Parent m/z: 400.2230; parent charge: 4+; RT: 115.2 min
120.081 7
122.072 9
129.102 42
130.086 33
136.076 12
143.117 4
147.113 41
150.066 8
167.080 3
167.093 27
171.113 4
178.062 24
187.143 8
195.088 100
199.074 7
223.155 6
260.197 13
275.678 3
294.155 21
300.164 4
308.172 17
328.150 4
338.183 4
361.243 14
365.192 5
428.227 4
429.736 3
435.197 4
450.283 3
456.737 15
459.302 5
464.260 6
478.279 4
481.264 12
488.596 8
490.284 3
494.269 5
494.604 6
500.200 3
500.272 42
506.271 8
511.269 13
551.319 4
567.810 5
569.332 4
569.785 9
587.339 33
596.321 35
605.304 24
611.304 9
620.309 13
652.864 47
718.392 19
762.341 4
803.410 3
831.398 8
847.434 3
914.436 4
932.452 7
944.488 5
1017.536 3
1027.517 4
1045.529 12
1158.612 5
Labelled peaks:
a2 129.102
y1-17 130.086
Y immonium 136.076
internal-IG-28 143.117
y1 147.113
internal-GH-28 167.093
internal-IG 171.113
internal-GH 195.088
y2 260.197
b3 294.155
internal-GHI 308.172
internal-PET 328.150
y3 361.243
internal-GHIG 365.192
y7^2 429.736
internal-YRD 435.197
b5 464.260
y12^3 481.264
y4 490.284
y13^3 500.272
b9^2 506.271
y8^2 511.269
y9^2 567.810
y5-18 569.332
y5 587.339
y10^2 596.321
y11^2 652.864
First choice: VGHIGLYRDPETLK (prob. 99%)
Molecular formula: C72H116N20O21
Backbone bonds with an ion: 12 of 13
Protein: Uracil phosphoribosyltransferase (upp, P67395)
Residues: 97-110
Species: Staphylococcus aureus

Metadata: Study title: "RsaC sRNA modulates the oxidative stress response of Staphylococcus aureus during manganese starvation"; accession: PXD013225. The sample analysed here came from Staphylococcus aureus. Peptides were produced with trypsin as the protease.